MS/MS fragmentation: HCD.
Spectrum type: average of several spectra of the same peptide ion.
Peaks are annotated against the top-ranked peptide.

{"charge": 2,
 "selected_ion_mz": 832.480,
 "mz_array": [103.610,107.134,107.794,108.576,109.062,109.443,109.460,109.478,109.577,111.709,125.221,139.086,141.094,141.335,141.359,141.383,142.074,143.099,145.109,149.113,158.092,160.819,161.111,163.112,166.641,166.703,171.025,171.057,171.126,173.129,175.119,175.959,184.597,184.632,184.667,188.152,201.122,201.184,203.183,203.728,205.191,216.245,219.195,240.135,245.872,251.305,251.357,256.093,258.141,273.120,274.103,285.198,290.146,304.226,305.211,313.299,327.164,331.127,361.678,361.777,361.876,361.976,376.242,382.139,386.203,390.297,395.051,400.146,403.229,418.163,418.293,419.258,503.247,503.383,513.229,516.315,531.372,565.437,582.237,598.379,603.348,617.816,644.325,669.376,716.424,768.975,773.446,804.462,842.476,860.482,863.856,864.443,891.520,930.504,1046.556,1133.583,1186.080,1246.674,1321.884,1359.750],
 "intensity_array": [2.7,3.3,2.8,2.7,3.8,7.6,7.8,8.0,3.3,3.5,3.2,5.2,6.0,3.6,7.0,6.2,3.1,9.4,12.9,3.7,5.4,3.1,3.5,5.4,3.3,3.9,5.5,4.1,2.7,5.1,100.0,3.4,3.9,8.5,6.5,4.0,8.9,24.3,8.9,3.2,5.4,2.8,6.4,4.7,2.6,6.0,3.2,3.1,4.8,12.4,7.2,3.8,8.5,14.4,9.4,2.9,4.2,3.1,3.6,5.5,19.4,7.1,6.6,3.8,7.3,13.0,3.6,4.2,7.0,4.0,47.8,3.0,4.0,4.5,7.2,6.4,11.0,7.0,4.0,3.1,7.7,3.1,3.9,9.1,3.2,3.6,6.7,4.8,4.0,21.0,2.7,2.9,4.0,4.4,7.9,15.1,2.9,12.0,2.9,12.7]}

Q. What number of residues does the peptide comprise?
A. The peptide is 13 residues long.

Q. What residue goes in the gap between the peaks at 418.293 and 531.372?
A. The difference is 113.079, which corresponds to leucine or isoleucine (L/I), residue mass 113.084.

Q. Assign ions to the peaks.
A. 175.119 (y1) | 290.146 (y2) | 403.229 (y3) | 516.315 (y4) | 603.348 (y5) | 716.424 (y6) | 773.446 (y7) | 860.482 (y8) | 1046.556 (y10) | 1133.583 (y11) | 1246.674 (y12) | 418.293 (b1) | 531.372 (b2) | 804.462 (b5) | 891.520 (b6) | 158.092 (y1-NH3) | 273.120 (y2-NH3) | 386.203 (y3-NH3) | 842.476 (y8-H2O) | 930.504 (b7-H2O) | 390.297 (a1) | 503.383 (a2) | 173.129 (internal LS-CO) | 201.122 (internal LS) | 240.135 (internal LSG-H2O) | 256.093 (internal SGE-H2O) | 258.141 (internal LSG) | 274.103 (internal SGE) | 331.127 (internal GESG) | 305.211 (tag ion)

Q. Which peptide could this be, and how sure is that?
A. (itraq8)-LLSGESGISLIDR
Probability: 99%

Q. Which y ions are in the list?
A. y1, y2, y3, y4, y5, y6, y7, y8, y10, y11 and y12.

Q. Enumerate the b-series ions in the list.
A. b1, b2, b5 and b6.

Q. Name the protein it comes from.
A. 3-oxoacyl-[acyl-carrier-protein] synthase I, chloroplastic (KAS1, P52410), residues 85 to 97.

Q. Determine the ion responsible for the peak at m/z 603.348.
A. m/z 603.348 corresponds to y5, i.e. the last 5 residues (SLIDR), charge 1+.